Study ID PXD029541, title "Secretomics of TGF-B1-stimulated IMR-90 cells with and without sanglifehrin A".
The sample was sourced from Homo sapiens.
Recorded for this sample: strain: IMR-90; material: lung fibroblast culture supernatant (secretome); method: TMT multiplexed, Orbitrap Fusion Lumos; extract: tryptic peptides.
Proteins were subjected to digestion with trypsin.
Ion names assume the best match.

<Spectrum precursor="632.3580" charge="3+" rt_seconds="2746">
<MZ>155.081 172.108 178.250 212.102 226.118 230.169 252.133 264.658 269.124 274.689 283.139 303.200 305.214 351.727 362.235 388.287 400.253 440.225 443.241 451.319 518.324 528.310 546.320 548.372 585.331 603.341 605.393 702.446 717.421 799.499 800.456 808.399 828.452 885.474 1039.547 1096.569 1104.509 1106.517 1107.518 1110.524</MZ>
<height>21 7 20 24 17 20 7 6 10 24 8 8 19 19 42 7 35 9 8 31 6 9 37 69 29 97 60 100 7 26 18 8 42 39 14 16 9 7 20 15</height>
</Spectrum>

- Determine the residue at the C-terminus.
  Lysine (K).

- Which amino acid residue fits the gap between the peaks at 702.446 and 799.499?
  Gap 97.053: proline (P), residue mass 97.053.

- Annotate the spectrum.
  y1 +K[TMTpro] (451.319), y2 +P (548.372), y2^2 (274.689), y3 +G (605.393), y3^2 (303.200), y4 +P (702.446), y4^2 (351.727), y5 +P (799.499), y5^2 (400.253), b1 +[TMTpro]-G (362.235), b3 +PS (546.320), b4 +G (603.341), b6 +PQ (828.452), b7 +G (885.474), b9 +PG (1039.547), b10 +G (1096.569), b3-H2O (528.310), b4-H2O (585.331), a3 (518.324), a6 (800.456), int. GP (155.081), int. GPG (212.102), int. PQ (226.118), int. GPP (252.133), int. GPGG (269.124), int. GPQ (283.139), whole tag (305.214)

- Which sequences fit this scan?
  {"[TMTpro]-GPSGPQGPGGPPGPK[TMTpro]": "near certain"}

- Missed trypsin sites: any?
  None.

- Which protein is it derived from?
  Collagen alpha-1(I) chain (COL1A1, P02452), residues 416 to 430.